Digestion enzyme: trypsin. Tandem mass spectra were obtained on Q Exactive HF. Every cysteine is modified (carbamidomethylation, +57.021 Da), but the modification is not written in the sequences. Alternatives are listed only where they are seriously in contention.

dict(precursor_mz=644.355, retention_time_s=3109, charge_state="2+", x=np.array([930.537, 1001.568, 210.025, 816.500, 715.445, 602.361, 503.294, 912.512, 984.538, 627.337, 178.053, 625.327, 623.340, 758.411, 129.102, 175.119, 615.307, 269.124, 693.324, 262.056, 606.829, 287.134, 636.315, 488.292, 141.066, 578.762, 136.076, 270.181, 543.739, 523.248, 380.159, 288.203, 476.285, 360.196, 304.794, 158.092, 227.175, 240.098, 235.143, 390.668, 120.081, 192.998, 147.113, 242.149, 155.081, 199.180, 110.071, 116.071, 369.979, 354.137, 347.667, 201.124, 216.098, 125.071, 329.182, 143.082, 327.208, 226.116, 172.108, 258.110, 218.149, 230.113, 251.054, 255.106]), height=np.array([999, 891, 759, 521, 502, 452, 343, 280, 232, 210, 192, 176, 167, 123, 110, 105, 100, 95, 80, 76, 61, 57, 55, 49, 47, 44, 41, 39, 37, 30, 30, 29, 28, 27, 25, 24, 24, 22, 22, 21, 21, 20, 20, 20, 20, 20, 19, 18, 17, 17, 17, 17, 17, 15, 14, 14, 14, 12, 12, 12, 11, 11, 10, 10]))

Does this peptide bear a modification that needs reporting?
No reportable modification.

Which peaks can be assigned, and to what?
y1: 175.119
y2: 288.203
y4: 503.294
y5: 602.361
y6: 715.445
y7: 816.500
y8: 930.537
y9: 1001.568
b3: 287.134
y1-NH3: 158.092
y9-NH3: 984.538
b2-H2O: 141.066
b3-H2O: 269.124
internal VT: 201.124
internal NT: 216.098
internal TQ: 230.113
internal NTL: 329.182

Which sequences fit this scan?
{"GTQANTLVTNIR": 0.99}

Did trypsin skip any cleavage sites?
No missed sites.

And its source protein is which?
Elongation factor Tu, chloroplastic (CHLRE_12g516200v5, A8JHX9), residues 815 to 826.

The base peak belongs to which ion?
The ion y8 gives the peak at m/z 930.537; it corresponds to the last 8 residues (NTLVTNIR), charge 1+.

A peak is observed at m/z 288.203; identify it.
Identity of m/z 288.203: y2 - the last 2 residues (IR), charge 1+.